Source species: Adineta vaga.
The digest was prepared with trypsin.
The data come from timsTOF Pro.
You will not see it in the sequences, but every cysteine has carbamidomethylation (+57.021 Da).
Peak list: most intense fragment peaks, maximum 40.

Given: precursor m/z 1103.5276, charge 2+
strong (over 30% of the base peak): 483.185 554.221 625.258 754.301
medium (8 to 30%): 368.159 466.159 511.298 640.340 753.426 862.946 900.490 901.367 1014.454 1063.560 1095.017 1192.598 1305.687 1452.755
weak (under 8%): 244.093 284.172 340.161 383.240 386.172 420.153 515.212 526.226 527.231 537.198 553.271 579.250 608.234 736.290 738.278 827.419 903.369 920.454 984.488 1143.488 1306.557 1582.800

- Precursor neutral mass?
  2205.041 Da, found by subtracting 1.00728 from the m/z and multiplying the difference by 2.

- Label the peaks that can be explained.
  - 554.221: b5
- 483.185: b4
- 625.258: b6
- 754.301: b7
- 900.490: y7
- 901.367: b8
- 640.340: y5
- 1192.598: y9
- 753.426: y6
- 1063.560: y8
- 1014.454: b9
- 368.159: b3
- 511.298: y4
- 1305.687: y10
- 1095.017: precursor-NH3²⁺
- 466.159: b4-NH3
- 1452.755: y11
- 284.172: y2
- 537.198: b5-NH3
- 383.240: y3
- 736.290: b7-H2O
- 1306.557: b11
- 244.093: QD internal
- 608.234: b6-NH3
- 340.161: a3
- 1143.488: b10
- 526.226: a5

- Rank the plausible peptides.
  * [-17.0265]-QQQDAAEFIEYFLEQVHK: very high, 99%

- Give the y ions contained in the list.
  y2, y3, y4, y5, y6, y7, y8, y9, y10 and y11.

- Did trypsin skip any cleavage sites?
  Zero.